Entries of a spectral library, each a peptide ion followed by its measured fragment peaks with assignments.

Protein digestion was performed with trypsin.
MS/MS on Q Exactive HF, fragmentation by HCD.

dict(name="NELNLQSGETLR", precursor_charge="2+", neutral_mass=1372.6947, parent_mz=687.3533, mz=np.array([129.103, 130.086, 175.119, 181.061, 185.056, 199.071, 200.728, 213.161, 216.098, 226.082, 228.134, 244.092, 260.121, 339.165, 340.150, 357.176, 361.028, 389.249, 424.264, 471.221, 575.319, 584.305, 615.367, 662.345, 678.794, 772.392, 773.386, 789.452, 790.403, 885.078, 903.488, 1000.505, 1017.529, 1113.588, 1130.630, 1131.619, 1270.622]), relInt=np.array([8, 8, 26, 10, 12, 18, 7, 8, 47, 22, 19, 87, 7, 9, 12, 50, 7, 17, 8, 9, 22, 10, 10, 69, 13, 12, 22, 12, 74, 8, 61, 16, 100, 13, 45, 27, 10]), ann=["", "", "y_1", "", "", "", "", "", "a_2", "b_2-18", "LN internal", "b_2", "", "b_3-18", "b_3-17", "b_3", "", "y_3", "", "b_4", "y_5", "b_5", "", "y_6", "", "y_7-18", "", "", "y_7", "", "y_8", "y_9-17", "y_9", "y_10-17", "", "", ""])
Estimated confidence: 99%

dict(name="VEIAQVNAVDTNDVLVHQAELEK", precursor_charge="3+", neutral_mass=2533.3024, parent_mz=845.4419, mz=np.array([120.474, 128.669, 129.102, 129.178, 147.112, 183.112, 185.128, 186.088, 199.179, 200.102, 201.123, 215.139, 227.175, 229.118, 244.093, 285.156, 299.172, 308.970, 313.187, 342.203, 389.240, 443.916, 518.287, 522.307, 589.317, 717.376, 805.908, 811.511, 829.364, 854.434, 890.950, 948.479, 953.510, 1033.493, 1066.592, 1165.683, 1244.613, 1495.772, 1610.790, 1781.911]), relInt=np.array([9, 8, 14, 8, 12, 10, 13, 9, 16, 22, 33, 14, 21, 100, 13, 30, 14, 8, 14, 27, 10, 9, 11, 10, 11, 13, 17, 16, 12, 45, 13, 16, 26, 14, 16, 15, 11, 12, 40, 13]), ann=["", "", "y_1-18", "", "y_1", "", "IA internal", "NA internal", "", "AQ internal", "a_2", "", "", "b_2", "", "VNA internal", "AQV internal", "", "IAQ internal", "b_3", "y_3", "", "y_4", "", "y_5", "y_6", "y_14^2", "", "", "y_7", "y_16^2", "", "y_8", "", "y_9", "", "", "y_13", "y_14", ""])
Estimated confidence: 99%

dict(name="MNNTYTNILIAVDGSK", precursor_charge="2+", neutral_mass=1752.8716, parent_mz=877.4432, mz=np.array([134.948, 140.301, 172.246, 174.784, 186.559, 188.863, 192.384, 201.069, 216.099, 226.886, 229.064, 229.093, 246.091, 291.167, 329.185, 360.136, 406.193, 422.662, 426.145, 443.171, 444.155, 458.753, 461.183, 505.265, 562.200, 576.300, 671.368, 689.381, 802.464, 915.557, 1029.592, 1130.643, 1176.483, 1293.708, 1294.692, 1394.746, 1650.515]), relInt=np.array([11, 10, 10, 12, 11, 11, 11, 15, 22, 17, 15, 19, 50, 41, 13, 22, 60, 13, 16, 29, 14, 12, 20, 34, 14, 100, 12, 67, 97, 25, 51, 100, 19, 63, 16, 18, 14]), ann=["", "", "", "", "", "", "", "", "NT internal", "", "b_2-17", "NN internal", "b_2", "y_3", "TNI internal", "b_3", "y_4", "", "", "b_4-18", "b_4-17", "", "b_4", "y_5", "", "y_6", "y_7-18", "y_7", "y_8", "y_9", "y_10", "y_11", "", "y_12", "", "y_13", ""])
Estimated confidence: 99%

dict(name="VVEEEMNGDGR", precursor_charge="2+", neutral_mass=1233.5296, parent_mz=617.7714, mz=np.array([122.316, 129.101, 130.303, 138.054, 149.957, 171.137, 171.149, 175.119, 197.966, 199.144, 232.140, 259.092, 262.913, 309.221, 347.167, 404.189, 472.588, 518.229, 571.012, 649.271, 650.266, 778.310, 827.365, 907.354, 1018.389, 1036.403]), relInt=np.array([6, 7, 6, 7, 6, 8, 81, 11, 6, 25, 31, 7, 7, 6, 7, 18, 7, 20, 7, 40, 10, 33, 8, 36, 13, 100]), ann=["", "", "", "", "", "", "a_2", "y_1", "", "b_2", "y_2", "EE internal", "", "", "y_3", "y_4", "", "y_5", "", "y_6", "", "y_7", "", "y_8", "y_9-18", "y_9"])
Estimated confidence: 99%

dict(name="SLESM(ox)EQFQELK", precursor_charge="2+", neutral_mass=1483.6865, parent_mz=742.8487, mz=np.array([120.080, 124.736, 129.102, 130.086, 135.108, 146.163, 147.112, 154.107, 167.055, 173.128, 175.119, 192.121, 201.123, 246.090, 255.144, 260.197, 272.168, 299.061, 301.060, 330.168, 359.028, 360.030, 361.026, 414.189, 423.442, 517.298, 547.227, 603.201, 647.321, 664.367, 697.335, 792.430, 921.471, 939.583, 1091.535, 1155.530, 1220.584, 1227.589]), relInt=np.array([11, 7, 10, 10, 6, 6, 23, 8, 13, 100, 7, 7, 56, 8, 9, 21, 7, 45, 11, 7, 21, 22, 20, 9, 8, 11, 8, 9, 12, 27, 9, 16, 25, 12, 14, 19, 17, 9]), ann=["F immonium", "", "y_1-18", "y_1-17", "", "", "y_1", "", "", "a_2", "", "", "b_2", "", "", "y_2", "", "", "", "b_3", "", "", "", "", "", "y_4", "", "", "", "y_5", "", "y_6", "y_7", "", "y_9-64", "y_9", "y_10-64", ""])
Estimated confidence: 99%

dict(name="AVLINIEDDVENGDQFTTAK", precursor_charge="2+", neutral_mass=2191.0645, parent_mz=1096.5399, mz=np.array([143.118, 147.112, 171.113, 199.180, 200.139, 227.175, 228.134, 239.175, 284.197, 319.197, 341.220, 369.285, 381.214, 397.281, 398.241, 412.258, 420.244, 494.299, 511.328, 567.313, 624.409, 678.347, 695.372, 810.391, 867.426, 981.470, 1092.510, 1110.506, 1209.580, 1324.597, 1439.618, 1551.658, 1568.679, 1569.671, 1570.694, 1681.742, 1682.773, 1683.741, 1778.766, 1795.770]), relInt=np.array([14, 8, 53, 11, 12, 8, 15, 12, 100, 11, 23, 8, 10, 11, 16, 7, 14, 18, 18, 12, 11, 7, 22, 7, 16, 24, 8, 27, 15, 17, 18, 13, 32, 36, 10, 14, 14, 10, 8, 17]), ann=["a_2", "y_1", "b_2", "LI-28 internal", "y_2-18", "LI internal", "IN internal", "", "b_3", "y_3", "LIN internal", "a_4", "", "b_4", "", "", "y_4", "b_5-17", "b_5", "y_5", "b_6", "y_6-17", "y_6", "y_7", "y_8", "y_9", "y_10-18", "y_10", "y_11", "y_12", "y_13", "y_14-17", "y_14", "y_14 isotope", "", "y_15", "", "", "y_16-17", "y_16"])
Estimated confidence: 99%